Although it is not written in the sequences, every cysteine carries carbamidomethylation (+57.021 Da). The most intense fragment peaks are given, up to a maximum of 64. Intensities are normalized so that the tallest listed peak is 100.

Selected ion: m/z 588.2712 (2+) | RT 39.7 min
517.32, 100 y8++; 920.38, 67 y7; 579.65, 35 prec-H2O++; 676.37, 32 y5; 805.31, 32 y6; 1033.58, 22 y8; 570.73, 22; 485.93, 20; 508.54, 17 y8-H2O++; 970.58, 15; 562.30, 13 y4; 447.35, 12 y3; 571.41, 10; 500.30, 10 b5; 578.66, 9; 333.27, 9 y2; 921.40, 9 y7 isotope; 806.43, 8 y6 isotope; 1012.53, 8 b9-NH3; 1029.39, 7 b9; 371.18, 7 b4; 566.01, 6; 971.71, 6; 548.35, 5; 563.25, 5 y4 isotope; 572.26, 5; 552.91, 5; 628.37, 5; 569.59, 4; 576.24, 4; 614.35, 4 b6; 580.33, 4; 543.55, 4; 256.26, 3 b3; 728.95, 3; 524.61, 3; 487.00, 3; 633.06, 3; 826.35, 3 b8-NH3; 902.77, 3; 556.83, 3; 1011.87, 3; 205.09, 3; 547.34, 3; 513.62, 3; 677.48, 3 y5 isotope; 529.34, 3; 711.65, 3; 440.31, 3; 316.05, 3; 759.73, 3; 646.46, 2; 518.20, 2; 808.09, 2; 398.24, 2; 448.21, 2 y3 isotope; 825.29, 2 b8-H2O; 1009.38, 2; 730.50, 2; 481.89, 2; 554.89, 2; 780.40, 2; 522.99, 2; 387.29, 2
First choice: AALDENDNWK (0.99)
Elemental formula: C50H74N14O19; Precursor mass error: +2.0 ppm; Cleavages seen: 8 of 9; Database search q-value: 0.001; Observed mass: 1174.528 Da; Order not fixed by the main ion series: none

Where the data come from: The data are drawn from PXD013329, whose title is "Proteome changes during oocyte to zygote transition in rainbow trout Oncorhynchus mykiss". Sample origin: Oncorhynchus mykiss. Protease: trypsin. The spectra come from LTQ Orbitrap Elite, and fragmentation was by CID. Fragment masses are of low resolution, good to about 0.5 m/z.